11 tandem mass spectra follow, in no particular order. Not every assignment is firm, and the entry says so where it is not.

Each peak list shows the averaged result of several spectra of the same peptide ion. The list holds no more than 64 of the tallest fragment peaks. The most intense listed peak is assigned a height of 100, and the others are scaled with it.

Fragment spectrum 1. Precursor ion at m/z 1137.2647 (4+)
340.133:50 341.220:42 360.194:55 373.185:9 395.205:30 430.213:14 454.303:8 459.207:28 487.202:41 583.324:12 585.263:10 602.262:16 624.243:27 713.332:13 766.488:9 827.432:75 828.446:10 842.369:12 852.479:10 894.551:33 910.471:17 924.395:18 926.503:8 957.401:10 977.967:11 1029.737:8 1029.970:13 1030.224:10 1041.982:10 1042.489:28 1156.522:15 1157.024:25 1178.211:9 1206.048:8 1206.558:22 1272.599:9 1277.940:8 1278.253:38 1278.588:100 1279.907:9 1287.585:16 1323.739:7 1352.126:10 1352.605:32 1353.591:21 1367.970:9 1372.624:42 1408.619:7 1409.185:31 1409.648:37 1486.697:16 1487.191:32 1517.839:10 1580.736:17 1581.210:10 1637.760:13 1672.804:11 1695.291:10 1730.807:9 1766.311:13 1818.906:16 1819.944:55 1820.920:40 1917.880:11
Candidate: AN(deam)IMPGEPGFAADDSVGVLEYVN(deam)DEGVTVREEMKPEMGDYGR
Estimated confidence: probable, 90%
Protein match: Uncharacterized oxidoreductase YhhX (yhhX, P46853)
Identified fragments:
340.133 50 ?
341.220 42 ?
360.194 55 ?
373.185 9 internal PGFA
395.205 30 y3
430.213 14 ?
454.303 8 ?
459.207 28 ?
487.202 41 ?
583.324 12 ?
585.263 10 b6
602.262 16 ?
624.243 27 ?
713.332 13 ?
766.488 9 ?
827.432 75 ?
828.446 10 ?
842.369 12 ?
852.479 10 ?
894.551 33 ?
910.471 17 ?
924.395 18 y8
926.503 8 ?
957.401 10 ?
977.967 11 ?
1029.737 8 ?
1029.970 13 ?
1030.224 10 ?
1041.982 10 y18++
1042.489 28 ?
1156.522 15 ?
1157.024 25 y20++
1178.211 9 ?
1206.048 8 ?
1206.558 22 y21++
1272.599 9 b13
1277.940 8 ?
1278.253 38 y35+++
1278.588 100 y35+++ isotope
1279.907 9 ?
1287.585 16 ?
1323.739 7 ?
1352.126 10 ?
1352.605 32 y23++
1353.591 21 ?
1367.970 9 ?
1372.624 42 y38+++
1408.619 7 ?
1409.185 31 y24++
1409.648 37 ?
1486.697 16 ?
1487.191 32 y26++
1517.839 10 ?
1580.736 17 y13-NH3
1581.210 10 ?
1637.760 13 y29++
1672.804 11 ?
1695.291 10 y30++
1730.807 9 y31++
1766.311 13 y32++
1818.906 16 ?
1819.944 55 ?
1820.920 40 ?
1917.880 11 ?

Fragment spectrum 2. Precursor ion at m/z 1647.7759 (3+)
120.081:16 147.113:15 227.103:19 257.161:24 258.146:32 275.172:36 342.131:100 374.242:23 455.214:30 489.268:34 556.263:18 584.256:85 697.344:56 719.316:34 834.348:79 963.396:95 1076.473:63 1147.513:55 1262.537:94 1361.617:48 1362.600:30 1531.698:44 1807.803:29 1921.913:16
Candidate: AAGITEFSTTELEMIAQSEVELSPEDLEIFEGLVDALEDDDDVQK
Estimated confidence: probable, 90%
Protein match: Probable transcriptional regulatory protein YeeN (yeeN, P0A8A2)
Identified fragments:
120.081 16 immonium F
147.113 15 y1
227.103 19 internal PE
257.161 24 y2-H2O
258.146 32 y2-NH3
275.172 36 y2
342.131 100 internal PED
374.242 23 y3
455.214 30 internal PEDL
489.268 34 y4
556.263 18 ?
584.256 85 internal PEDLE
697.344 56 internal PEDLEI
719.316 34 y6
834.348 79 y7
963.396 95 y8
1076.473 63 y9
1147.513 55 y10
1262.537 94 y11
1361.617 48 y12
1362.600 30 y12 isotope
1531.698 44 y14
1807.803 29 y16
1921.913 16 ?

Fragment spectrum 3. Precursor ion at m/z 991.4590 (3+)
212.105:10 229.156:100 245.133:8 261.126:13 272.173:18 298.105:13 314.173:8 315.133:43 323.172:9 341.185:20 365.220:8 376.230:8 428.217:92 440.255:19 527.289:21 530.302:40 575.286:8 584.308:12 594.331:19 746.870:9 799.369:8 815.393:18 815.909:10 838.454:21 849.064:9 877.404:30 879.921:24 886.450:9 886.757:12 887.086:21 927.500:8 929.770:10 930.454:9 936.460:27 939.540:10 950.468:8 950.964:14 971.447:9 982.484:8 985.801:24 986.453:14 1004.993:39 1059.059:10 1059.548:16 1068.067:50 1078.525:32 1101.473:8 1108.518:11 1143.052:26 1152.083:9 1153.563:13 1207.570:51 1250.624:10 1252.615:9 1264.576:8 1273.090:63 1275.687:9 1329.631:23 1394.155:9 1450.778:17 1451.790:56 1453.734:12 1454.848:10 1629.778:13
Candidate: ANELMEEFHIEHLRDSMGQSLSGGER
Estimated confidence: probable, 90%
Protein match: Lipopolysaccharide export system ATP-binding protein LptB (lptB, P0A9V1)
Identified fragments:
212.105 10 ?
229.156 100 ?
245.133 8 internal LM
261.126 13 ?
272.173 18 ?
298.105 13 b3-NH3
314.173 8 ?
315.133 43 b3
323.172 9 ?
341.185 20 ?
365.220 8 ?
376.230 8 ?
428.217 92 b4
440.255 19 ?
527.289 21 ?
530.302 40 ?
575.286 8 ?
584.308 12 ?
594.331 19 ?
746.870 9 y14++
799.369 8 ?
815.393 18 y15++
815.909 10 ?
838.454 21 ?
849.064 9 ?
877.404 30 ?
879.921 24 y16++
886.450 9 ?
886.757 12 y23+++
887.086 21 y23+++ isotope
927.500 8 ?
929.770 10 y24+++
930.454 9 ?
936.460 27 y17++
939.540 10 ?
950.468 8 ?
950.964 14 ?
971.447 9 ?
982.484 8 ?
985.801 24 ?
986.453 14 ?
1004.993 39 y18++
1059.059 10 ?
1059.548 16 ?
1068.067 50 ?
1078.525 32 y19++
1101.473 8 b9
1108.518 11 y11
1143.052 26 y20++
1152.083 9 ?
1153.563 13 ?
1207.570 51 y21++
1250.624 10 ?
1252.615 9 ?
1264.576 8 y22-NH3++
1273.090 63 y22++
1275.687 9 ?
1329.631 23 y23++
1394.155 9 y24++
1450.778 17 ?
1451.790 56 ?
1453.734 12 ?
1454.848 10 ?
1629.778 13 y15

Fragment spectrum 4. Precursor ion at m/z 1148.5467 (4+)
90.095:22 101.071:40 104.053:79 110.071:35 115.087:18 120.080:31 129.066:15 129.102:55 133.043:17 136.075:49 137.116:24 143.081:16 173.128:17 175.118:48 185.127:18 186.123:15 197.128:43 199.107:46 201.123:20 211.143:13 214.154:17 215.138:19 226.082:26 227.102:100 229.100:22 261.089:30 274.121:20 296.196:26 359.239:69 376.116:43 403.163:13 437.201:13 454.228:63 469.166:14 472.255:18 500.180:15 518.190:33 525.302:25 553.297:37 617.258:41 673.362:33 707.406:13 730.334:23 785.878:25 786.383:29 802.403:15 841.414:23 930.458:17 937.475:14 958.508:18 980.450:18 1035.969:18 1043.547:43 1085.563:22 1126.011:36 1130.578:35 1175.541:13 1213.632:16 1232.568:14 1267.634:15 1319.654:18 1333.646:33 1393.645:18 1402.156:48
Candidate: AAMEDVLKVQDQNQIPELNVYQCGTYQMHSLQEAQDIARN
Estimated confidence: uncertain, 60%
Other possibilities: none of these - uncertain, 40%
Identified fragments:
90.095 22 ?
101.071 40 immonium Q
104.053 79 immonium M
110.071 35 immonium H
115.087 18 a2
120.080 31 ?
129.066 15 ?
129.102 55 ?
133.043 17 ?
136.075 49 immonium Y
137.116 24 ?
143.081 16 b2
173.128 17 ?
175.118 48 ?
185.127 18 ?
186.123 15 ?
197.128 43 ?
199.107 46 ?
201.123 20 ?
211.143 13 ?
214.154 17 ?
215.138 19 ?
226.082 26 ?
227.102 100 ?
229.100 22 ?
261.089 30 ?
274.121 20 b3
296.196 26 ?
359.239 69 ?
376.116 43 internal MED
403.163 13 b4
437.201 13 ?
454.228 63 internal PELN
469.166 14 ?
472.255 18 ?
500.180 15 b5-H2O
518.190 33 b5
525.302 25 ?
553.297 37 internal PELNV
617.258 41 b6
673.362 33 ?
707.406 13 ?
730.334 23 ?
785.878 25 b14++
786.383 29 b14++ isotope
802.403 15 ?
841.414 23 b8-NH3
930.458 17 ?
937.475 14 ?
958.508 18 ?
980.450 18 ?
1035.969 18 ?
1043.547 43 ?
1085.563 22 b10
1126.011 36 ?
1130.578 35 ?
1175.541 13 ?
1213.632 16 ?
1232.568 14 ?
1267.634 15 ?
1319.654 18 ?
1333.646 33 ?
1393.645 18 ?
1402.156 48 ?

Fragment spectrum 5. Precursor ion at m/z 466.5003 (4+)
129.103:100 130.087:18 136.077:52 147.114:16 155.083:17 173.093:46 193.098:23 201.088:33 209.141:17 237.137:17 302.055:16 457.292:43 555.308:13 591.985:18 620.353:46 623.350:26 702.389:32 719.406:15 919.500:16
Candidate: AEMKAEGVKAEVYGRPK
Estimated confidence: probable, 90%
Protein match: GTP pyrophosphokinase (relA, P0AG20)
Identified fragments:
129.103 100 y1-H2O
130.087 18 y1-NH3
136.077 52 immonium Y
147.114 16 y1
155.083 17 ?
173.093 46 a2
193.098 23 ?
201.088 33 b2
209.141 17 ?
237.137 17 ?
302.055 16 ?
457.292 43 y4
555.308 13 ?
591.985 18 ?
620.353 46 y5
623.350 26 ?
702.389 32 y13++
719.406 15 ?
919.500 16 y8

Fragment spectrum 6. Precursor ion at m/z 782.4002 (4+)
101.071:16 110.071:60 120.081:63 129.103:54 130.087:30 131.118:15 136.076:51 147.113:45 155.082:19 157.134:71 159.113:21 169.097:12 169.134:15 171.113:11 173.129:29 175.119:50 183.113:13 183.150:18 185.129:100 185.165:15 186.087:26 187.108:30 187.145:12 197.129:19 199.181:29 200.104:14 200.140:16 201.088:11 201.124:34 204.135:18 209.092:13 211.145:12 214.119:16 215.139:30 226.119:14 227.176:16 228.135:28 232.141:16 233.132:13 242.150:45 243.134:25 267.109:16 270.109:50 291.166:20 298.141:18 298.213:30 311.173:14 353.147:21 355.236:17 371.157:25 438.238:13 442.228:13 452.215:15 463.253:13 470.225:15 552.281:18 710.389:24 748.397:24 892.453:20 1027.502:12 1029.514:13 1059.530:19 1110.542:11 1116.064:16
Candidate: ALLEPGDTVLGMNLAHGGHLTHGSPVNFSGK
Estimated confidence: probable, 90%
Protein match: Serine hydroxymethyltransferase (glyA, P0A825)
Identified fragments:
101.071 16 ?
110.071 60 immonium H
120.081 63 immonium F
129.103 54 y1-H2O
130.087 30 y1-NH3
131.118 15 ?
136.076 51 ?
147.113 45 y1
155.082 19 ?
157.134 71 a2
159.113 21 ?
169.097 12 ?
169.134 15 ?
171.113 11 ?
173.129 29 ?
175.119 50 ?
183.113 13 ?
183.150 18 ?
185.129 100 b2
185.165 15 ?
186.087 26 ?
187.108 30 y2-NH3
187.145 12 ?
197.129 19 ?
199.181 29 ?
200.104 14 ?
200.140 16 ?
201.088 11 ?
201.124 34 ?
204.135 18 y2
209.092 13 ?
211.145 12 ?
214.119 16 ?
215.139 30 ?
226.119 14 ?
227.176 16 ?
228.135 28 ?
232.141 16 ?
233.132 13 ?
242.150 45 ?
243.134 25 ?
267.109 16 ?
270.109 50 internal PGD
291.166 20 y3
298.141 18 ?
298.213 30 b3
311.173 14 internal PVN
353.147 21 ?
355.236 17 ?
371.157 25 internal PGDT
438.238 13 y4
442.228 13 ?
452.215 15 ?
463.253 13 ?
470.225 15 internal PGDTV
552.281 18 y5
710.389 24 ?
748.397 24 y7
892.453 20 y9
1027.502 12 ?
1029.514 13 y10
1059.530 19 y21++
1110.542 11 ?
1116.064 16 y22++

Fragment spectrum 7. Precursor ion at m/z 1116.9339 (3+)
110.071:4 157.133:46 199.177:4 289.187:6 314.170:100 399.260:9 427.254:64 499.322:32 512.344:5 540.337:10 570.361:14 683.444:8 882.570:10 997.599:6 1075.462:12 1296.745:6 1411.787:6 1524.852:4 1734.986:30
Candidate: AIELLGTM(ox)QGGYNIHPLIDALDDAKLAPIAAK
Estimated confidence: probable, 90%
Protein match: Aconitate hydratase B (acnB, P36683)
Identified fragments:
110.071 4 immonium H
157.133 46 a2
199.177 4 ?
289.187 6 y3
314.170 100 b3
399.260 9 a4
427.254 64 b4
499.322 32 y5
512.344 5 a5
540.337 10 b5
570.361 14 y6
683.444 8 y7
882.570 10 y9
997.599 6 y10
1075.462 12 ?
1296.745 6 y13
1411.787 6 y14
1524.852 4 y15
1734.986 30 y17

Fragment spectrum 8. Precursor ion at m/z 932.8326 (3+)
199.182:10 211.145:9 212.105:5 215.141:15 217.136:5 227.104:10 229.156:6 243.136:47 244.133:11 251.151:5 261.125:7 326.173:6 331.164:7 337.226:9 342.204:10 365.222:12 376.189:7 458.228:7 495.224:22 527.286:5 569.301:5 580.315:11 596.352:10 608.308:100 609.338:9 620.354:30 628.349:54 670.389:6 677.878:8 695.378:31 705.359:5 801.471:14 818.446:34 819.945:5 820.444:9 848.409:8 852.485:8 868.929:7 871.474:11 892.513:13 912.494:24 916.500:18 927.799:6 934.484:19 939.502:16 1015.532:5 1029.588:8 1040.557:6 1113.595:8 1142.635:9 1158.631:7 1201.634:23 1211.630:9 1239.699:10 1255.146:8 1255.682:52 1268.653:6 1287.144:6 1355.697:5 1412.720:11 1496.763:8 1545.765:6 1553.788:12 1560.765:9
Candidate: AASDLIFLGVKQPNGYTEPLLHAWR
Estimated confidence: uncertain, 60%
Other possibilities: none of these - uncertain, 40%
Identified fragments:
199.182 10 ?
211.145 9 ?
212.105 5 b3-H2O
215.141 15 ?
217.136 5 ?
227.104 10 ?
229.156 6 ?
243.136 47 ?
244.133 11 ?
251.151 5 ?
261.125 7 ?
326.173 6 ?
331.164 7 ?
337.226 9 ?
342.204 10 ?
365.222 12 ?
376.189 7 ?
458.228 7 b5
495.224 22 ?
527.286 5 ?
569.301 5 y4
580.315 11 ?
596.352 10 ?
608.308 100 ?
609.338 9 ?
620.354 30 ?
628.349 54 ?
670.389 6 ?
677.878 8 ?
695.378 31 ?
705.359 5 ?
801.471 14 ?
818.446 34 ?
819.945 5 ?
820.444 9 ?
848.409 8 ?
852.485 8 ?
868.929 7 ?
871.474 11 ?
892.513 13 y7
912.494 24 ?
916.500 18 ?
927.799 6 ?
934.484 19 ?
939.502 16 ?
1015.532 5 ?
1029.588 8 ?
1040.557 6 ?
1113.595 8 y19++
1142.635 9 ?
1158.631 7 ?
1201.634 23 ?
1211.630 9 ?
1239.699 10 ?
1255.146 8 ?
1255.682 52 ?
1268.653 6 y10-NH3
1287.144 6 ?
1355.697 5 ?
1412.720 11 ?
1496.763 8 ?
1545.765 6 ?
1553.788 12 y13
1560.765 9 ?

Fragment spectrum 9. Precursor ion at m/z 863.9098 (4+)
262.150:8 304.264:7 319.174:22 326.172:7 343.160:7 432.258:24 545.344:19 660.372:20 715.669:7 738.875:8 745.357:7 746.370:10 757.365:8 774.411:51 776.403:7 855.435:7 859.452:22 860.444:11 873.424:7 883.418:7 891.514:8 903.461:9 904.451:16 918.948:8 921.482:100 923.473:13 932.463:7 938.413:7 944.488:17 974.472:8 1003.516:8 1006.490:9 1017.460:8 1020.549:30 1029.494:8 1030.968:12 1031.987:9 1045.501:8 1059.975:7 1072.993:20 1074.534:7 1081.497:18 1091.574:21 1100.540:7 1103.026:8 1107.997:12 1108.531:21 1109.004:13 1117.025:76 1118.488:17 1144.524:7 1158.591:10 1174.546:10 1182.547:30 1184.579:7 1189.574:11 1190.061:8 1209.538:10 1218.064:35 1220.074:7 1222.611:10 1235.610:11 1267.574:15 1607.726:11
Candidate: ALEAN(deam)N(deam)GHDGTWIAHPGLADTAM(ox)AVFNDILGSR
Estimated confidence: probable, 90%
Identified fragments:
262.150 8 y2
304.264 7 ?
319.174 22 y3
326.172 7 ?
343.160 7 internal NDI
432.258 24 y4
545.344 19 y5
660.372 20 y6
715.669 7 ?
738.875 8 ?
745.357 7 ?
746.370 10 ?
757.365 8 ?
774.411 51 y7
776.403 7 ?
855.435 7 y16++
859.452 22 ?
860.444 11 ?
873.424 7 ?
883.418 7 ?
891.514 8 ?
903.461 9 y8-H2O
904.451 16 y8-NH3
918.948 8 ?
921.482 100 y8
923.473 13 y18-H2O++
932.463 7 y18++
938.413 7 ?
944.488 17 ?
974.472 8 ?
1003.516 8 y9-NH3
1006.490 9 ?
1017.460 8 ?
1020.549 30 y9
1029.494 8 ?
1030.968 12 ?
1031.987 9 ?
1045.501 8 b30+++
1059.975 7 ?
1072.993 20 ?
1074.534 7 ?
1081.497 18 ?
1091.574 21 y10
1100.540 7 ?
1103.026 8 ?
1107.997 12 b22++
1108.531 21 ?
1109.004 13 ?
1117.025 76 ?
1118.488 17 ?
1144.524 7 ?
1158.591 10 ?
1174.546 10 ?
1182.547 30 ?
1184.579 7 ?
1189.574 11 ?
1190.061 8 ?
1209.538 10 ?
1218.064 35 ?
1220.074 7 ?
1222.611 10 ?
1235.610 11 ?
1267.574 15 ?
1607.726 11 ?

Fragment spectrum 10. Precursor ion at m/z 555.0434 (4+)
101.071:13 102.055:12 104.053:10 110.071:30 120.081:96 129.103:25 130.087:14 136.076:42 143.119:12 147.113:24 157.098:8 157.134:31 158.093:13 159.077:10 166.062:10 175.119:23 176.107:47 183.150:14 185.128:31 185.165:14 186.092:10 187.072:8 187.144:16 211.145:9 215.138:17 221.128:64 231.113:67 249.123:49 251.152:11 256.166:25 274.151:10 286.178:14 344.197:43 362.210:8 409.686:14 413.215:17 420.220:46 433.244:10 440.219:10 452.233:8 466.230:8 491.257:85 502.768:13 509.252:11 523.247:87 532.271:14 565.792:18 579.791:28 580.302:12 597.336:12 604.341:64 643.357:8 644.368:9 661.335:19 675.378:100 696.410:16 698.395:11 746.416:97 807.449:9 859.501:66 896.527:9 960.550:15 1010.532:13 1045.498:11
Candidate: ALM(ox)HHPDINLILATGGPGM(ox)VK
Estimated confidence: probable, 90%
Protein match: Bifunctional aldehyde-alcohol dehydrogenase AdhE (adhE, P0A9Q7)
Identified fragments:
101.071 13 ?
102.055 12 ?
104.053 10 immonium M
110.071 30 immonium H
120.081 96 ?
129.103 25 y1-H2O
130.087 14 y1-NH3
136.076 42 ?
143.119 12 ?
147.113 24 y1
157.098 8 ?
157.134 31 a2
158.093 13 ?
159.077 10 ?
166.062 10 ?
175.119 23 ?
176.107 47 ?
183.150 14 ?
185.128 31 b2
185.165 14 ?
186.092 10 ?
187.072 8 ?
187.144 16 ?
211.145 9 ?
215.138 17 ?
221.128 64 ?
231.113 67 ?
249.123 49 ?
251.152 11 ?
256.166 25 ?
274.151 10 y5++
286.178 14 ?
344.197 43 ?
362.210 8 ?
409.686 14 b7++
413.215 17 ?
420.220 46 ?
433.244 10 ?
440.219 10 ?
452.233 8 ?
466.230 8 b8++
491.257 85 ?
502.768 13 ?
509.252 11 ?
523.247 87 b9++
532.271 14 ?
565.792 18 ?
579.791 28 b10++
580.302 12 b10++ isotope
597.336 12 y7-CH4SO
604.341 64 ?
643.357 8 ?
644.368 9 ?
661.335 19 y7
675.378 100 ?
696.410 16 ?
698.395 11 y8-CH4SO
746.416 97 ?
807.449 9 b15++
859.501 66 ?
896.527 9 ?
960.550 15 ?
1010.532 13 ?
1045.498 11 b9

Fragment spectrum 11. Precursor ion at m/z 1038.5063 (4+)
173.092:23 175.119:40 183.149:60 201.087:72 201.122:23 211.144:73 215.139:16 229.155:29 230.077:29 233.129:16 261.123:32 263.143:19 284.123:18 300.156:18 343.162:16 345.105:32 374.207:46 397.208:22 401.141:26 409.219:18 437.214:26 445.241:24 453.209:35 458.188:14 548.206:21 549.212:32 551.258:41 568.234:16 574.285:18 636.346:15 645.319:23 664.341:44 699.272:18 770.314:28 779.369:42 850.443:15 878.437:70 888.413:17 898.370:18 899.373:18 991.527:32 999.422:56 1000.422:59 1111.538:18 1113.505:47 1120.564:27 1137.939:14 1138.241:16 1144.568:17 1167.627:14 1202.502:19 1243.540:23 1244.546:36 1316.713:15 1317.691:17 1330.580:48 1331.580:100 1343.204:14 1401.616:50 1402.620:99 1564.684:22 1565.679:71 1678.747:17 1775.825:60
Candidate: AEVPLYASMLTQAMDYDRILAGSRSHQTGVNGENNSVR
Estimated confidence: uncertain, 60%
Other possibilities: none of these - uncertain, 40%
Identified fragments:
173.092 23 a2
175.119 40 y1
183.149 60 ?
201.087 72 b2
201.122 23 ?
211.144 73 ?
215.139 16 ?
229.155 29 ?
230.077 29 ?
233.129 16 ?
261.123 32 ?
263.143 19 ?
284.123 18 ?
300.156 18 b3
343.162 16 ?
345.105 32 ?
374.207 46 ?
397.208 22 b4
401.141 26 ?
409.219 18 ?
437.214 26 ?
445.241 24 ?
453.209 35 ?
458.188 14 ?
548.206 21 ?
549.212 32 ?
551.258 41 ?
568.234 16 ?
574.285 18 ?
636.346 15 ?
645.319 23 ?
664.341 44 ?
699.272 18 ?
770.314 28 ?
779.369 42 ?
850.443 15 ?
878.437 70 ?
888.413 17 ?
898.370 18 ?
899.373 18 ?
991.527 32 ?
999.422 56 ?
1000.422 59 ?
1111.538 18 ?
1113.505 47 ?
1120.564 27 ?
1137.939 14 ?
1138.241 16 ?
1144.568 17 ?
1167.627 14 ?
1202.502 19 ?
1243.540 23 ?
1244.546 36 ?
1316.713 15 ?
1317.691 17 ?
1330.580 48 ?
1331.580 100 ?
1343.204 14 ?
1401.616 50 ?
1402.620 99 ?
1564.684 22 ?
1565.679 71 ?
1678.747 17 ?
1775.825 60 ?

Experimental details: The sample comes from Escherichia coli. Which fragmentation method? HCD.